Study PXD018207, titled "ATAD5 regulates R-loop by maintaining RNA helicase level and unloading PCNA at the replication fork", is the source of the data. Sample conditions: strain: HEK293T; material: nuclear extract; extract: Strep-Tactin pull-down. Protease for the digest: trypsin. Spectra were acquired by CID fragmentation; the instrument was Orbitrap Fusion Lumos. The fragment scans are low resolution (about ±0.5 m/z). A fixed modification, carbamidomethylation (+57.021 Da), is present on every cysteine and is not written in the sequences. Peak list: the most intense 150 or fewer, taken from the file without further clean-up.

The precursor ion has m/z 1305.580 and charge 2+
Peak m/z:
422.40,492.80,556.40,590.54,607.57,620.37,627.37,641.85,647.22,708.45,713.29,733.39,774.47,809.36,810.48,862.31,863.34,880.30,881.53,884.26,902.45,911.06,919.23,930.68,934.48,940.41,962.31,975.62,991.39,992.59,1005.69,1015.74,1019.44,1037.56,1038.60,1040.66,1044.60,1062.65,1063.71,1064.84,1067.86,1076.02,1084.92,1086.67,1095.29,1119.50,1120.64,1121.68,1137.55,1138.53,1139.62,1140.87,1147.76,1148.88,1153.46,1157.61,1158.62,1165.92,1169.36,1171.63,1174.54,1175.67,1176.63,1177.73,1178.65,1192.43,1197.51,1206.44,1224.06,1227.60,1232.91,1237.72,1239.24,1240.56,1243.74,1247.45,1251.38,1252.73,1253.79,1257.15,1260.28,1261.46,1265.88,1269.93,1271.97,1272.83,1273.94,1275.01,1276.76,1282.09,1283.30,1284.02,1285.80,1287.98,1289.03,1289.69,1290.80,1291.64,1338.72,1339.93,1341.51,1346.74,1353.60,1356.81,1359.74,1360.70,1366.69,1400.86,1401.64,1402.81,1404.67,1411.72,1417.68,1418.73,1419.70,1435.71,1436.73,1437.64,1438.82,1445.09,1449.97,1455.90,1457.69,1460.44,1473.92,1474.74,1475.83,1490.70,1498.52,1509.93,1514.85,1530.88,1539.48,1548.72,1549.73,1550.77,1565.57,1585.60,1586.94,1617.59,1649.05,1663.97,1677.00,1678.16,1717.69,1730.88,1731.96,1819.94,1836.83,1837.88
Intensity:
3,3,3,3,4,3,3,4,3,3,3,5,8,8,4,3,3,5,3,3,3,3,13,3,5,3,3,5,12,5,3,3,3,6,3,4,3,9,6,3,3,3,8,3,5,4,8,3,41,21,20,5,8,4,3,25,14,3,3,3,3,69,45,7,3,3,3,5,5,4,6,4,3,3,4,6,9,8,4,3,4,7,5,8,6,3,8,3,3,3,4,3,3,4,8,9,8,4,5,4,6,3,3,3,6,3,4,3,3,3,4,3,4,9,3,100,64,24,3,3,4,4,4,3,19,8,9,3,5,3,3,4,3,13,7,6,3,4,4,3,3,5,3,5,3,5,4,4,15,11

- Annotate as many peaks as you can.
  708.45 y6
774.47 b7
809.36 y7
810.48 y7 M+1
919.23 y16²⁺
934.48 b8
1044.60 b9-H2O
1062.65 b9
1063.71 b9 M+1
1084.92 y19²⁺
1119.50 y10-H2O
1137.55 y10
1138.53 y10 M+1
1157.61 b10-H2O
1175.67 b10
1176.63 b10 M+1
1359.74 b12
1360.70 b12 M+1
1417.68 y13-H2O
1418.73 y13-NH3
1419.70 y13-NH3 M+1
1435.71 y13
1436.73 y13 M+1
1473.92 b13
1474.74 b13 M+1
1548.72 y14
1549.73 y14 M+1
1730.88 b15
1731.96 b15 M+1
1836.83 y16
1837.88 y16 M+1

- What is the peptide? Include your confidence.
  SLLESEDCKLPSNPCATTNACDK (prob. 99%)

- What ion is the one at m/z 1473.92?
  mz=1473.92; ion=b13; description=the first 13 residues (SLLESEDCKLPSN), charge 1+

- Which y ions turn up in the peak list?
  y6, y7, y10, y13, y14, y16 and y19.

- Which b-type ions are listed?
  b7, b8, b9, b10, b12, b13 and b15.